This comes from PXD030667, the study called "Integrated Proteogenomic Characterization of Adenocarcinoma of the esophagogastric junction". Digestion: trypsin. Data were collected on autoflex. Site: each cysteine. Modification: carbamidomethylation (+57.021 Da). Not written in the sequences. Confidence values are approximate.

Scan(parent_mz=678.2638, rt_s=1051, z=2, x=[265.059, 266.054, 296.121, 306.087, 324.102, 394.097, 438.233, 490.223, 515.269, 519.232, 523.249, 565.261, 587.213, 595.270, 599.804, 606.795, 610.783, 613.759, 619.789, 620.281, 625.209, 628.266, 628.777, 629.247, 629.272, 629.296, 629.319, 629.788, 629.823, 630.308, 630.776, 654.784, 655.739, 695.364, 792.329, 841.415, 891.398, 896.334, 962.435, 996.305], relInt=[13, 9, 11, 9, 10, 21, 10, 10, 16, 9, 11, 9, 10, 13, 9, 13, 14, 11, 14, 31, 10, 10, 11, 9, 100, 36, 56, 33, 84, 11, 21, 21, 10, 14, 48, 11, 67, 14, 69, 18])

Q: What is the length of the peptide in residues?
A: 12 amino acid residues.

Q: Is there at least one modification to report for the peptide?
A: Yep: phosphorylation on S1.

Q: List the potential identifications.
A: S(+79.97)PEAVGSECPSR, 0.99

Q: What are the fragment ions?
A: 629.272 = prec-H3PO4²⁺, 962.435 = y9, 891.398 = y8, 792.329 = y7, 394.097 = b3, 265.059 = b2, 296.121 = b3-H3PO4, 523.249 = b6-H3PO4, 519.232 = y4